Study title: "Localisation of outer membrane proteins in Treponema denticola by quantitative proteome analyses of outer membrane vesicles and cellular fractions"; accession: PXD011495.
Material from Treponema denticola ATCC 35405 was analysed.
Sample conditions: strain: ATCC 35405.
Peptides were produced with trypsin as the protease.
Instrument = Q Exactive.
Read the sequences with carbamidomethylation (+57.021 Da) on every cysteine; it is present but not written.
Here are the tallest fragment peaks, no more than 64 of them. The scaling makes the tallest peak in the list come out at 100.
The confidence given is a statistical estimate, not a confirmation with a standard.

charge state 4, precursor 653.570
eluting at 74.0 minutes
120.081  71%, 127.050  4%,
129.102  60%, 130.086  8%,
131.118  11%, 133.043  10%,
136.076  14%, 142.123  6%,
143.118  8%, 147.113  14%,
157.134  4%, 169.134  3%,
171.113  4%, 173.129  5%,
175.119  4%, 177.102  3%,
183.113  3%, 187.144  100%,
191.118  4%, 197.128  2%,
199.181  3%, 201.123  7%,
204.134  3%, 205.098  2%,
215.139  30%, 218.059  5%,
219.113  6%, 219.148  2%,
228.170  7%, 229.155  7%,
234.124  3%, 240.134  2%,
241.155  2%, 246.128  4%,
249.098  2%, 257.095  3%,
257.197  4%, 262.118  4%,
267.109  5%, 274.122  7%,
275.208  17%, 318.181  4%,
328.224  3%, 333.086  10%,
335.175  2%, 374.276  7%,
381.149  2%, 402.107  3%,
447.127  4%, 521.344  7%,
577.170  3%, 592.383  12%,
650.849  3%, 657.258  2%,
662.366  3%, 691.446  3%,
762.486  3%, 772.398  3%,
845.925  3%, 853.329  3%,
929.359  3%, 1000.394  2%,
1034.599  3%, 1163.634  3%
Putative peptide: TIICGDNFFNEHEE[+14.0157]EAVAFVKK - weak; alternatively TIICGDNFFNEHEEE[+14.0157]AVAFVKK - weak; alternatively TIICGDNFFNEHE[+14.0157]EEAVAFVKK - very weak
Protein: Glycine reductase complex selenoprotein GrdB2 (grdB-2, Q73KU8)
Peak identities (first sequence):
120.081  71% "Imm-F", 127.050  4% "?",
129.102  60% "y1-H2O", 130.086  8% "y1-NH3",
131.118  11% "?", 133.043  10% "Imm-C(cam)",
136.076  14% "?", 142.123  6% "?",
143.118  8% "int. AV-CO", 147.113  14% "y1",
157.134  4% "?", 169.134  3% "?",
171.113  4% "int. AV", 173.129  5% "?",
175.119  4% "?", 177.102  3% "?",
183.113  3% "?", 187.144  100% "a2",
191.118  4% "int. AF-CO", 197.128  2% "b2-H2O",
199.181  3% "?", 201.123  7% "?",
204.134  3% "?", 205.098  2% "?",
215.139  30% "b2", 218.059  5% "int. CG",
219.113  6% "int. AF", 219.148  2% "?",
228.170  7% "int. VK", 229.155  7% "?",
234.124  3% "int. NF-CO", 240.134  2% "?",
241.155  2% "?", 246.128  4% "int. IC-CO",
249.098  2% "int. EH-H2O", 257.095  3% "?",
257.197  4% "y2-H2O", 262.118  4% "int. NF",
267.109  5% "int. EH", 274.122  7% "int. IC",
275.208  17% "y2", 318.181  4% "int. VAF",
328.224  3% "b3", 333.086  10% "int. CGD",
335.175  2% "?", 374.276  7% "y3",
381.149  2% "int. NEH", 402.107  3% "?",
447.127  4% "int. CGDN", 521.344  7% "y4",
577.170  3% "?", 592.383  12% "y5",
650.849  3% "y11^2", 657.258  2% "?",
662.366  3% "?", 691.446  3% "y6",
762.486  3% "y7", 772.398  3% "y13^2",
845.925  3% "y14^2", 853.329  3% "?",
929.359  3% "?", 1000.394  2% "?",
1034.599  3% "?", 1163.634  3% "y10"